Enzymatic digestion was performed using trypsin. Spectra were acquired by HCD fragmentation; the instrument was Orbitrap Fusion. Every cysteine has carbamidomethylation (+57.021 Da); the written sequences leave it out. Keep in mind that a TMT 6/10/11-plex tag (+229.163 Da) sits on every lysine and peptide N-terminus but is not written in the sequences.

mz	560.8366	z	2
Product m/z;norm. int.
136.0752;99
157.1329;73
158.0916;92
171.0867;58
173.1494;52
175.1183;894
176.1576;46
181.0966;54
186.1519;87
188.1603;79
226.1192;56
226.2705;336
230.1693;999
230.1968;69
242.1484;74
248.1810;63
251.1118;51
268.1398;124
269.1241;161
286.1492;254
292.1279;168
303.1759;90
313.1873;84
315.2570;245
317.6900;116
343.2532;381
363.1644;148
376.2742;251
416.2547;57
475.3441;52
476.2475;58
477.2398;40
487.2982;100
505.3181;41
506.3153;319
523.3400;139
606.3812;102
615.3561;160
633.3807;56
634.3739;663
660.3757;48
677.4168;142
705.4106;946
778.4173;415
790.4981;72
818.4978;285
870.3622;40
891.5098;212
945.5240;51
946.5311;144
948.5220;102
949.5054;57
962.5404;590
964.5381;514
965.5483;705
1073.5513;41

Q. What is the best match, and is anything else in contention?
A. LYQAIQR
Conf.: 0.99

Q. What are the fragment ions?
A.
230.1693: cleaved tag
705.4106: b4
175.1183: y1
634.3739: b3
778.4173: y6
343.2532: b1
506.3153: b2
818.4978: b5
286.1492: y2-NH3
315.2570: a1
292.1279: int. YQ
615.3561: y5
363.1644: int. YQA
677.4168: a4
606.3812: a3
487.2982: y4
136.0752: immonium Y
158.0916: y1-NH3
303.1759: y2
313.1873: int. QAI
242.1484: int. IQ
790.4981: a5
476.2475: int. YQAI

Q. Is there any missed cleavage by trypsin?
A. None were missed.

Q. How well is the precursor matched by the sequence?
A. The expected m/z is 560.8374, making the error -1.5 ppm.